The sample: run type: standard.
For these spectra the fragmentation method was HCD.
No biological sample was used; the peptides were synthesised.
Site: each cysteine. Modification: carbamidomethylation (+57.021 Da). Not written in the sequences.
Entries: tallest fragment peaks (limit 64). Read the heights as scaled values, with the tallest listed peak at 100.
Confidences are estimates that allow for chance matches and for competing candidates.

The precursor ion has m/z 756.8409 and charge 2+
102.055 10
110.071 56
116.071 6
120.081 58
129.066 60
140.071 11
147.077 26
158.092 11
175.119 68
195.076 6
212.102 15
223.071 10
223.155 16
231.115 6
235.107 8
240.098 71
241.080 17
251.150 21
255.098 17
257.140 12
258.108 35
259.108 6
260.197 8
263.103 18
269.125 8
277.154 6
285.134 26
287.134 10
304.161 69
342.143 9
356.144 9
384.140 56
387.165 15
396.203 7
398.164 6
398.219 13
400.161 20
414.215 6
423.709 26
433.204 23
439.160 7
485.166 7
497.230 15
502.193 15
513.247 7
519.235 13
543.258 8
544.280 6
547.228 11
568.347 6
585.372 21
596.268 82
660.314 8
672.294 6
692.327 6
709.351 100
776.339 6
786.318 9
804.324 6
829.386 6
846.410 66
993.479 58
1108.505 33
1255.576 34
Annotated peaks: 175.119 is y1 | 304.161 is y2 | 433.204 is y3 | 596.268 is y4 | 709.351 is y5 | 846.410 is y6 | 423.709 is y6++ | 993.479 is y7 | 1108.505 is y8 | 1255.576 is y9 | 258.108 is b2 | 804.324 is b6 | 158.092 is y1-NH3 | 287.134 is y2-NH3 | 829.386 is y6-NH3 | 240.098 is b2-H2O | 241.080 is b2-NH3 | 387.165 is b3-H2O | 502.193 is b4-H2O | 786.318 is b6-H2O | 102.055 is a1 | 776.339 is a6 | 223.155 is int HL-CO | 235.107 is int FD-CO | 251.150 is int HL | 257.140 is int FH-CO | 263.103 is int FD | 277.154 is int LY | 285.134 is int FH | 398.219 is int FHL | 400.161 is int DFH | 414.215 is int HLY | 513.247 is int DFHL | 543.258 is int HLYE | 547.228 is int FDFH | 110.071 is H immonium | 120.081 is F immonium
ID: EQFDFHLYEER
Match confidence: very strong
Elemental formula: C69H93N17O22
Calculated mass: 1511.6681 Da
Intensity explained: 74%
Cleavages seen: 9 of 10
Neutral mass: 1511.667 Da